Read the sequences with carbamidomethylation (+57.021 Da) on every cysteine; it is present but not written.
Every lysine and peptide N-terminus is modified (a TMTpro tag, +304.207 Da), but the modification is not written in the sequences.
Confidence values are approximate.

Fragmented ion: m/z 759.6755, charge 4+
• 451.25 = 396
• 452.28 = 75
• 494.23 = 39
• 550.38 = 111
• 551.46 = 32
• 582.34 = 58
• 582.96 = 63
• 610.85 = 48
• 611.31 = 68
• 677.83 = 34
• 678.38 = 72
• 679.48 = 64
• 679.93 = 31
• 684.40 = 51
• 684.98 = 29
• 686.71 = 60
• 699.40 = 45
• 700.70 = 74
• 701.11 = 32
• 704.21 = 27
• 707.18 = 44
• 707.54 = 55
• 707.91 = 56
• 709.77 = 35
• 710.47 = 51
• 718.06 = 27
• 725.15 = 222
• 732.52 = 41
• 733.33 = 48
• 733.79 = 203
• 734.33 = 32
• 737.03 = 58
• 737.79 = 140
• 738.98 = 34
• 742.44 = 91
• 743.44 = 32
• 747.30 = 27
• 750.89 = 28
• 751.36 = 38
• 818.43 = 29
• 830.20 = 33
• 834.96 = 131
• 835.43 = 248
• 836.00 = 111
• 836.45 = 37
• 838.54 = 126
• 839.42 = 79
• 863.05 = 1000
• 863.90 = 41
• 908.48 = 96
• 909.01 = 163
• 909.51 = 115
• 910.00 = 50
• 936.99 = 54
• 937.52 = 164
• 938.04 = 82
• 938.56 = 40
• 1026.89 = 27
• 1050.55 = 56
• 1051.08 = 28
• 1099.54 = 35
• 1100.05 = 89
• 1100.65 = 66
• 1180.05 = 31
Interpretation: SRPVGSIALATDPVFGPEVCQVK
Estimated probability: 99%
Modifications: only the fixed ones
Elemental formula: C123[13C]14H225N31[15N]4O39S
Bonds covered: 9 of 22
Protein: N-acetyltransferase domain-containing protein (KY5_1330c, A0A291Q4B3)
Protein positions: 29-51
Species: Streptomyces formicae
Peptide ends: one end was not made by the enzyme
Ions assigned:
• 451.25 = 396 y1
• 452.28 = 75 y1 13C
• 494.23 = 39 ?
• 550.38 = 111 y2
• 551.46 = 32 y2 13C
• 582.34 = 58 ?
• 582.96 = 63 ?
• 610.85 = 48 ?
• 611.31 = 68 ?
• 677.83 = 34 ?
• 678.38 = 72 y3
• 679.48 = 64 ?
• 679.93 = 31 ?
• 684.40 = 51 ?
• 684.98 = 29 ?
• 686.71 = 60 ?
• 699.40 = 45 ?
• 700.70 = 74 ?
• 701.11 = 32 ?
• 704.21 = 27 ?
• 707.18 = 44 ?
• 707.54 = 55 ?
• 707.91 = 56 ?
• 709.77 = 35 ?
• 710.47 = 51 ?
• 718.06 = 27 ?
• 725.15 = 222 ?
• 732.52 = 41 ?
• 733.33 = 48 ?
• 733.79 = 203 y10^2
• 734.33 = 32 ?
• 737.03 = 58 b12^2
• 737.79 = 140 ?
• 738.98 = 34 ?
• 742.44 = 91 ?
• 743.44 = 32 ?
• 747.30 = 27 ?
• 750.89 = 28 ?
• 751.36 = 38 ?
• 818.43 = 29 ?
• 830.20 = 33 ?
• 834.96 = 131 ?
• 835.43 = 248 b14^2
• 836.00 = 111 ?
• 836.45 = 37 ?
• 838.54 = 126 y4
• 839.42 = 79 y4 13C
• 863.05 = 1000 ?
• 863.90 = 41 ?
• 908.48 = 96 ?
• 909.01 = 163 b15^2
• 909.51 = 115 ?
• 910.00 = 50 ?
• 936.99 = 54 ?
• 937.52 = 164 y5
• 938.04 = 82 ?
• 938.56 = 40 ?
• 1026.89 = 27 ?
• 1050.55 = 56 ?
• 1051.08 = 28 ?
• 1099.54 = 35 ?
• 1100.05 = 89 b19^2
• 1100.65 = 66 ?
• 1180.05 = 31 ?

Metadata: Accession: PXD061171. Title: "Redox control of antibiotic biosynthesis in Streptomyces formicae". The sample derives from Streptomyces formicae. Enzymatic digestion was performed using trypsin. The measurements used Orbitrap Eclipse as the mass spectrometer and CID for fragmentation. MS2 resolution: low (0.5 m/z tolerance).